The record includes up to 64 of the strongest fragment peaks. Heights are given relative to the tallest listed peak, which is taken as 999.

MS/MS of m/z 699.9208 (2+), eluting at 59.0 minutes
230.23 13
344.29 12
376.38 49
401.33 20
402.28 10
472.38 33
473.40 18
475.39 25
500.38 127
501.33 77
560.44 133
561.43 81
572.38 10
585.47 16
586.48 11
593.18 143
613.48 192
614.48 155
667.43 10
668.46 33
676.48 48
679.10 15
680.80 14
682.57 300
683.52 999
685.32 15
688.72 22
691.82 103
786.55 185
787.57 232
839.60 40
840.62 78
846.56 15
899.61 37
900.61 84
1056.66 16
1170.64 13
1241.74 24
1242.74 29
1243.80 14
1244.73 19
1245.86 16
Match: [TMT6plex]-NGVIPEPSK[TMT6plex]
How sure: very high, 99%
Not ruled out: nothing close
Formula: C57[13C]8H109N13[15N]2O18 | Share of listed intensity explained: 35% | Backbone bonds with an ion: 6 of 8 | Organism: Homo sapiens | Residues whose order the peaks leave open: P5-E6, P7-S8
Fragment ions: b_1 (344.29); y_1 (376.38); b_2 (401.33); a_3 (472.38); b_3 (500.38); y_3 (560.44); b_4 (613.48); a_5 (682.57); precursor-17(2+) (691.82); y_5 (786.55); b_6 (839.60); y_6 (899.61)

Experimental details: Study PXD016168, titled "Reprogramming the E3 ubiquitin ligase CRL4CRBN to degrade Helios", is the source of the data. Sample source (organism): Homo sapiens. Sample details: run type: fraction series; strain: Jurkat; material: cells; health: T-cell acute lymphoblastic leukemia cell line; time: 4 hours; tmt channels: vehicle (DMSO) x3, ALV1 1 µM, ALV2 1 µM; fraction: 12. The digesting enzyme was trypsin. Instrument = Orbitrap Fusion Lumos; fragmentation = CID. Fragment m/z values are accurate only to about 0.5.